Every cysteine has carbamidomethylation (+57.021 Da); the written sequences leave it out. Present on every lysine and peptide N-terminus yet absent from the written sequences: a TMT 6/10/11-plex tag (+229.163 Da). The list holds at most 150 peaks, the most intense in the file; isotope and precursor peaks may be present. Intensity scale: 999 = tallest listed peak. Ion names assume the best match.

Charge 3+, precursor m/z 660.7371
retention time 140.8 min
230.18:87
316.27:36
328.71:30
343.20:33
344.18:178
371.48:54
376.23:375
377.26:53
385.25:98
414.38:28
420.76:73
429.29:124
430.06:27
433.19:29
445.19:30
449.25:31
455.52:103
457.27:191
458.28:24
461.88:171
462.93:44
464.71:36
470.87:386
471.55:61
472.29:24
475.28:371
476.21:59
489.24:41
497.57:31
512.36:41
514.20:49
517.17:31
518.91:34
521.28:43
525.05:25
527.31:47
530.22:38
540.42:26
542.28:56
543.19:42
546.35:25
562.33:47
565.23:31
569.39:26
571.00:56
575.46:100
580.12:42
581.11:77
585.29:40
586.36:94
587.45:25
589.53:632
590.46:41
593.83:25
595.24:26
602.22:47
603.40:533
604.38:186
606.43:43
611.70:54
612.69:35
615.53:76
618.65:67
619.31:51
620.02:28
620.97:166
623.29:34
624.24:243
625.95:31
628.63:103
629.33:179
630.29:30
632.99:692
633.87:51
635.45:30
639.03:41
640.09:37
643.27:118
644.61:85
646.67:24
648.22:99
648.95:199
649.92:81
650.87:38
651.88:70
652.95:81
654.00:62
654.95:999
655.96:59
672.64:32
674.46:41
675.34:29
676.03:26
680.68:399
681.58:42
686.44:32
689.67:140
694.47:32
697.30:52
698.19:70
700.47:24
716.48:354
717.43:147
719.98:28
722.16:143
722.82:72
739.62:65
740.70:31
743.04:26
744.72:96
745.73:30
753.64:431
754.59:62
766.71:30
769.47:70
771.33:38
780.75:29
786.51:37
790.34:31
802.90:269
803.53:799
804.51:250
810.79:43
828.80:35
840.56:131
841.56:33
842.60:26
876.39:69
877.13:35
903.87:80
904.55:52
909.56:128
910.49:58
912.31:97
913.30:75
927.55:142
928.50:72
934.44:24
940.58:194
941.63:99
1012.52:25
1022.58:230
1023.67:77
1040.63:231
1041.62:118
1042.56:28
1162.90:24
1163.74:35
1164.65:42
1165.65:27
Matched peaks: 376.23: y1, 377.26: y1 M+1, 385.25: b5 2+, 414.38: b2, 455.52: b7-H2O 2+, 457.27: y2-H2O, 470.87: y6 2+, 475.28: y2, 476.21: y2 M+1, 542.28: b3, 586.36: y3-NH3, 587.45: y3-NH3 M+1, 589.53: b9 2+, 603.40: y3, 604.38: y3 M+1, 632.99: b10 2+, 654.95: precursor-H2O 3+, 680.68: b11-H2O 2+, 689.67: b11 2+, 716.48: y4, 717.43: y4 M+1, 753.64: b12 2+, 769.47: b5, 802.90: b13 2+, 803.53: y5, 804.51: y5 M+1, 840.56: b6, 841.56: b6 M+1, 909.56: b7-H2O, 927.55: b7, 928.50: b7 M+1, 940.58: y6, 941.63: y6 M+1, 1022.58: b8-H2O, 1023.67: b8-H2O M+1, 1040.63: b8, 1041.62: b8 M+1
Matches:
- AIQNLASIHSLQVK (prob. 99%)
Mods: only the fixed ones
Chemical formula: C83[13C]8H156N22[15N]2O24
Monoisotopic mass: 1979.1933 Da
Explained intensity: 60%
Cleavages seen: 11 of 13
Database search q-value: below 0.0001
Protein match: Glycine N-acyltransferase (Glyat, Q5PQT3)
Position in protein: 114-127
Taxon: Rattus norvegicus

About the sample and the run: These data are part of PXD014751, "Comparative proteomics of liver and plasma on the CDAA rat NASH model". The sample was sourced from Rattus norvegicus. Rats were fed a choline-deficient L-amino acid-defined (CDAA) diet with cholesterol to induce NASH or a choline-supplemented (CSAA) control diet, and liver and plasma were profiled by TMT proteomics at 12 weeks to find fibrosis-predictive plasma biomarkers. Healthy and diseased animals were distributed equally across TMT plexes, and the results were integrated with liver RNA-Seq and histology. Conditions of this sample: strain: Han Wistar (RjHan:WI); time: 12 weeks on diet; diet: CDAA and CSAA animals mixed in one TMT plex. Digestion enzyme: trypsin. The instrument was Orbitrap Fusion Lumos, and the fragmentation method was CID. Fragment m/z values are accurate only to about 0.5.